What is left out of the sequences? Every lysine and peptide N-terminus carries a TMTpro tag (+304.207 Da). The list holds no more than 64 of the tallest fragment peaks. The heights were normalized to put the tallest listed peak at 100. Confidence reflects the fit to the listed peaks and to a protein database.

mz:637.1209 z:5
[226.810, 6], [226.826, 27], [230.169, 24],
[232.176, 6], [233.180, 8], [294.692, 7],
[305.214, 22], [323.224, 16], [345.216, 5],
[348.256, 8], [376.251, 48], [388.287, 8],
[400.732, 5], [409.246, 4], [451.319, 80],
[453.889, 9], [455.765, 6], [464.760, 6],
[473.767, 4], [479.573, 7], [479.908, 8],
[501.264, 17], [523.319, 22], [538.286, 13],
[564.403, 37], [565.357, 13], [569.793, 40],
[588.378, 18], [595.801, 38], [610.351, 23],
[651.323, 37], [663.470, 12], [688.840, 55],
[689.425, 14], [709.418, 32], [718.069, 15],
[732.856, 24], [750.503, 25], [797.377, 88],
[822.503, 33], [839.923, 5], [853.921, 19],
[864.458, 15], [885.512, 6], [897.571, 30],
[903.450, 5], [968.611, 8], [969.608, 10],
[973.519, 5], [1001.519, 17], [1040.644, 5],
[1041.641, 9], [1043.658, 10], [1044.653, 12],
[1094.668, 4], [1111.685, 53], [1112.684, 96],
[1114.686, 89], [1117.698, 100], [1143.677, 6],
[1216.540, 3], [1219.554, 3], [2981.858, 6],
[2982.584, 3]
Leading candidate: TSEELHHYYEIVWDEEQTHK
Reliability: near certain, 99%
Calculated mass: 3180.5649 Da
Intensity explained: 39%
Backbone bonds with an ion: 15 of 19
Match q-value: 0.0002
Order not shown by the fragments: T1-L5
Peak identities:
[226.810, 6] = none, [226.826, 27] = none, [230.169, 24] = none,
[232.176, 6] = none, [233.180, 8] = none, [294.692, 7] = y(2)(2+),
[305.214, 22] = cleaved tag, [323.224, 16] = none, [345.216, 5] = y(3)(2+),
[348.256, 8] = none, [376.251, 48] = none, [388.287, 8] = none,
[400.732, 5] = y(4)-NH3(2+), [409.246, 4] = y(4)(2+), [451.319, 80] = y(1),
[453.889, 9] = none, [455.765, 6] = none, [464.760, 6] = y(5)-H2O(2+),
[473.767, 4] = y(5)(2+), [479.573, 7] = none, [479.908, 8] = none,
[501.264, 17] = b(6)(2+), [523.319, 22] = none, [538.286, 13] = y(6)(2+),
[564.403, 37] = none, [565.357, 13] = none, [569.793, 40] = b(7)(2+),
[588.378, 18] = y(2), [595.801, 38] = y(7)(2+), [610.351, 23] = none,
[651.323, 37] = b(8)(2+), [663.470, 12] = none, [688.840, 55] = y(8)(2+),
[689.425, 14] = y(3), [709.418, 32] = none, [718.069, 15] = none,
[732.856, 24] = b(9)(2+), [750.503, 25] = none, [797.377, 88] = b(10)(2+),
[822.503, 33] = none, [839.923, 5] = none, [853.921, 19] = b(11)(2+),
[864.458, 15] = b(5), [885.512, 6] = none, [897.571, 30] = none,
[903.450, 5] = b(12)(2+), [968.611, 8] = none, [969.608, 10] = none,
[973.519, 5] = a(6), [1001.519, 17] = b(6), [1040.644, 5] = none,
[1041.641, 9] = none, [1043.658, 10] = none, [1044.653, 12] = none,
[1094.668, 4] = none, [1111.685, 53] = none, [1112.684, 96] = none,
[1114.686, 89] = none, [1117.698, 100] = none, [1143.677, 6] = none,
[1216.540, 3] = none, [1219.554, 3] = none, [2981.858, 6] = none,
[2982.584, 3] = none

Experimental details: Digestion was done with trypsin. Data were collected on Orbitrap Fusion Lumos.